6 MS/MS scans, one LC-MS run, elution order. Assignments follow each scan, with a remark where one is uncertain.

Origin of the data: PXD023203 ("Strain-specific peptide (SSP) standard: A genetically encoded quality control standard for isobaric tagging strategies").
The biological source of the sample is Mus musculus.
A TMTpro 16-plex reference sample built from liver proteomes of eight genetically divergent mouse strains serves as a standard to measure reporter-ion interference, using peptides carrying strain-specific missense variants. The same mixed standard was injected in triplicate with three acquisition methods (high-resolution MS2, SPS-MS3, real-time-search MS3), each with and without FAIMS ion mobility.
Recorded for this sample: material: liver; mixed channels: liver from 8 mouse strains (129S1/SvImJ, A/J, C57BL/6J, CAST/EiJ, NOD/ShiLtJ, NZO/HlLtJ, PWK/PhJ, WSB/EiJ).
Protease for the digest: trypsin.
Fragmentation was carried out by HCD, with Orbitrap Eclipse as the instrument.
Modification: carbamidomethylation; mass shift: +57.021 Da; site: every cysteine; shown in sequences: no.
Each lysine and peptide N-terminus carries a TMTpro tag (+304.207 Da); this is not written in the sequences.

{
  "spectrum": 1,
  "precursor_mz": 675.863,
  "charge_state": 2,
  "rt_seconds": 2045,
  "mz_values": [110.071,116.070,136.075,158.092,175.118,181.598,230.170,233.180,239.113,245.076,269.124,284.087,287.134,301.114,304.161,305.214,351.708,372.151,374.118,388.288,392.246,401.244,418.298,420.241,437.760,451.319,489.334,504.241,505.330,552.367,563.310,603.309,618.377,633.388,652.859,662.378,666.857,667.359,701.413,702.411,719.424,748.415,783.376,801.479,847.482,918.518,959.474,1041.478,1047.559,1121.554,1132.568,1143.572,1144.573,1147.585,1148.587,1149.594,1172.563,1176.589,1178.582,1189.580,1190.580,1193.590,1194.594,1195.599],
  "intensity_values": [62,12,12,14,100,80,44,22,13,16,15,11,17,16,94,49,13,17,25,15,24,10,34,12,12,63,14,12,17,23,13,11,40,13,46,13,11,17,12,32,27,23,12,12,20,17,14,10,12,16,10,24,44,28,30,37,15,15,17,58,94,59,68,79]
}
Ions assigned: 175.12 = y1 +R, 304.16 = y2 +E, 504.24 = y4 +AE, 603.31 = y5 +V, 959.47 = y8 +LQS[Formyl], 392.25 = b1 +S, 505.33 = b2 +L, 633.39 = b3 +Q, 748.42 = b4 +S[Formyl], 847.48 = b5 +V, 918.52 = b6 +A, 1047.56 = b7 +E, 158.09 = y1-NH3, 287.13 = y2-NH3, 666.86 = p-H2O++, 305.21 = whole tag, 667.36 = p-H2O++ M+1
Proposed sequence: SLQS[Formyl]VAEER
Confidence: 90%

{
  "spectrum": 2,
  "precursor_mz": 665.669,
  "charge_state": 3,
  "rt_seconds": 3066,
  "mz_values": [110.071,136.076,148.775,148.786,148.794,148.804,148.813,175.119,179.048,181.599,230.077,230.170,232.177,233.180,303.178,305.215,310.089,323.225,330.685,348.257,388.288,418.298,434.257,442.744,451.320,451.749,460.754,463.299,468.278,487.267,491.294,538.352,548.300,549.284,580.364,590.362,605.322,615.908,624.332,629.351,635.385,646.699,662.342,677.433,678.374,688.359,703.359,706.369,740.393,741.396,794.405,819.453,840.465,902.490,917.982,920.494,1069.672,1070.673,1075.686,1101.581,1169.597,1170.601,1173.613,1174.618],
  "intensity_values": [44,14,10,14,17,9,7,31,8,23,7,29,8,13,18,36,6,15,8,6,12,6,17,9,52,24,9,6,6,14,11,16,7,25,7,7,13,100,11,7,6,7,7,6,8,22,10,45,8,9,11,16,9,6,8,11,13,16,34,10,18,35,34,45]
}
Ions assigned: 434.26 = b1 +E, 548.30 = b2 +N, 605.32 = b3 +G, 706.37 = b4 +T, 819.45 = b5 +I, 920.49 = b6 +T, 688.36 = b4-H2O, 902.49 = b6-H2O, 678.37 = a4, 305.22 = whole tag
Proposed sequence: ENGTITAANASTLNDGAA
Confidence: 90%

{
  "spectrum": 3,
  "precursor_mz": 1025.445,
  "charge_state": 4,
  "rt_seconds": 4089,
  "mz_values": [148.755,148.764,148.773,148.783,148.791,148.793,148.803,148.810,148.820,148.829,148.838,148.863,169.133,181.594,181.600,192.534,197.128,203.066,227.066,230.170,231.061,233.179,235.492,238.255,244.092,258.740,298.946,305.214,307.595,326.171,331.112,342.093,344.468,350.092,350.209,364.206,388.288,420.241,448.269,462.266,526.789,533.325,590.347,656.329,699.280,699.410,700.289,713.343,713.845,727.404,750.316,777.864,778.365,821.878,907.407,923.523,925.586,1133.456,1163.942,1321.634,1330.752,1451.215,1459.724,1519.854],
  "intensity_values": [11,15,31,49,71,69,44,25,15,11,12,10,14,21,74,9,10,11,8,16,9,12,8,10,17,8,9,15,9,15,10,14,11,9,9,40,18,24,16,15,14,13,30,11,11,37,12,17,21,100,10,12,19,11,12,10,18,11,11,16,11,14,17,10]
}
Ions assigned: 420.24 = b1 +D, 533.33 = b2 +L, 590.35 = b3 +G, 727.40 = b4 +H, 364.21 = b4++, 923.52 = b6 +PV, 462.27 = b6++, 526.79 = b7++ +E, 713.34 = b10++ +EED, 777.86 = b11++ +E, 907.41 = b14++ +SGD, 699.41 = a4, 326.17 = int(PVE), 699.28 = int(PVEEED), 305.21 = whole tag, 700.29 = int(PVEEED) M+1, 713.85 = b10++ M+1, 778.37 = b11++ M+1
Proposed sequence: DLGHPVEEEDESGDQEDDDDEIDDGDKDQDI at M+2
Confidence: 90%

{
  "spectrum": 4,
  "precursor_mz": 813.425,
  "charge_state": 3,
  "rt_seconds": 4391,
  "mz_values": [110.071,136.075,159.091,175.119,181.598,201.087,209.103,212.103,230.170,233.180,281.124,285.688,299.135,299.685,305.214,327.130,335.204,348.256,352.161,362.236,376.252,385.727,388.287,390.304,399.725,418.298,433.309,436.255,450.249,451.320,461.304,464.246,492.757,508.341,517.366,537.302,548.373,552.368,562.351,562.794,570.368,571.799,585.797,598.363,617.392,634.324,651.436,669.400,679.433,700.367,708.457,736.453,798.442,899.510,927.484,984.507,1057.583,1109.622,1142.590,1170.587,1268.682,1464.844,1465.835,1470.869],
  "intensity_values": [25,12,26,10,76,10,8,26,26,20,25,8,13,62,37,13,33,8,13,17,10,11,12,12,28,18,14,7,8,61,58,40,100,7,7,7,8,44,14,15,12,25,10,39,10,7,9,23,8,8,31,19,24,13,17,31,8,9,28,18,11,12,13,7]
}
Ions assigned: 451.32 = y1 +K, 552.37 = y2 +T, 651.44 = y3 +V, 708.46 = y4 +G, 1057.58 = y7 +S[Formyl]AY, 1268.68 = y9 +PN, 362.24 = b1 +G, 461.30 = b2 +V, 598.36 = b3 +H, 299.69 = b3++, 669.40 = b4 +A, 335.20 = b4++, 798.44 = b5 +E, 399.73 = b5++, 927.48 = b6 +E, 464.25 = b6++, 984.51 = b7 +G, 492.76 = b7++, 1170.59 = b8 +W, 585.80 = b8++, 634.32 = b9++ +P, 433.31 = a2, 570.37 = a3, 1142.59 = a8, 201.09 = int(AE), 209.10 = int(HA), 212.10 = int(PN), 327.13 = int(PNS[Formyl]), 110.07 = Imm-H, 136.08 = Imm-Y, 159.09 = Imm-W, 305.21 = whole tag
Proposed sequence: GVHAEEGWPNS[Formyl]AYGVTK
Confidence: 30%
Close rivals: GVHAEEGWPNSAYGVT[Formyl]K (10%); something unlisted (60%)
The peaks do not settle the modification site.

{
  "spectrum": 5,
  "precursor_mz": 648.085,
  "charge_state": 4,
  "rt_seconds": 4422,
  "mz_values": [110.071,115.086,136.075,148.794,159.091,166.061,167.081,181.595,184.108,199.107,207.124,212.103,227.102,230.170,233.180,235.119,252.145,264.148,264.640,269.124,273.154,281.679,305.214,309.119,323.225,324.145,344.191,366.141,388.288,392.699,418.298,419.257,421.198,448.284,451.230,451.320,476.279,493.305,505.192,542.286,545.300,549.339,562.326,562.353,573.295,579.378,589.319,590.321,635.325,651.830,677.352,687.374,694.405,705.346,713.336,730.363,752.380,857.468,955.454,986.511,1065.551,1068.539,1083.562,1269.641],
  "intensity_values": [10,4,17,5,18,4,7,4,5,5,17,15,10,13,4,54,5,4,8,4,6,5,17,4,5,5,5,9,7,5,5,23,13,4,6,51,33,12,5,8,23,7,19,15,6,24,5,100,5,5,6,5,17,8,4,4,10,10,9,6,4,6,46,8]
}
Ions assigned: 451.32 = y1 +K, 579.38 = y2 +Q, 694.41 = y3 +D, 857.47 = y4 +Y, 986.51 = y5 +E, 1083.56 = y6 +P, 542.29 = y6++, 1269.64 = y7 +W, 635.33 = y7++, 752.38 = y9++ +PH, 419.26 = b1 +N, 476.28 = b2 +G, 590.32 = b3 +N, 687.37 = b4 +P, 562.35 = y2-NH3, 281.68 = y2-NH3++, 1065.55 = y6-H2O, 573.30 = b3-NH3, 955.45 = b8-NH3, 1068.54 = b9-NH3, 651.83 = b11-NH3++, 448.28 = a2, 562.33 = a3, 184.11 = int(NP-CO), 199.11 = int(PE-CO), 207.12 = int(PH-CO), 212.10 = int(NP), 227.10 = int(PE), 235.12 = int(PH), 269.12 = int(GNP), 324.15 = int(HW), 421.20 = int(PHW), 505.19 = int(PEYD), 110.07 = Imm-H, 136.08 = Imm-Y, 159.09 = Imm-W, 305.21 = whole tag
Proposed sequence: NGNPNGGGLPHWPEYDQK at M+1
Confidence: 99%

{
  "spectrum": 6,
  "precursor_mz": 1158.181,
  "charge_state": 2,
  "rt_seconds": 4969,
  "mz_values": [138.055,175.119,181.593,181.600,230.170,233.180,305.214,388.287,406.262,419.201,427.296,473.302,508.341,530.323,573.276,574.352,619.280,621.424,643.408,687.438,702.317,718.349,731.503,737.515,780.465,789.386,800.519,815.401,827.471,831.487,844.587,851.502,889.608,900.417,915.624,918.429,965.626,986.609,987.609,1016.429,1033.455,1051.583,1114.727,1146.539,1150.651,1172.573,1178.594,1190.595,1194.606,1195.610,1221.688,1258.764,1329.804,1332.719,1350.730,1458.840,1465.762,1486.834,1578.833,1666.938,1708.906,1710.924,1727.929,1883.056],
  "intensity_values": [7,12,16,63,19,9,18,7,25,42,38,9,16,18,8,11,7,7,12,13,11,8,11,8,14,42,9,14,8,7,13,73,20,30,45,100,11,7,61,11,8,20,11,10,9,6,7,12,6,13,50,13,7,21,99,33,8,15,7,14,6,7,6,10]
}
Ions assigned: 508.34 = y2 +GK, 621.42 = y3 +L, 1051.58 = y7, 1150.65 = y8 +V, 1221.69 = y9 +A, 1350.73 = y10 +E, 1465.76 = y11 +D, 1578.83 = y12 +L, 737.52 = b1 +K, 965.63 = b3 +LD, 1486.83 = b8, 1332.72 = y10-H2O, 1458.84 = a8, 305.21 = whole tag
Proposed sequence: KLDEAVAEAHLGK + a sodium ion in place of a proton (+21.982 Da) (site open)
Confidence: 90%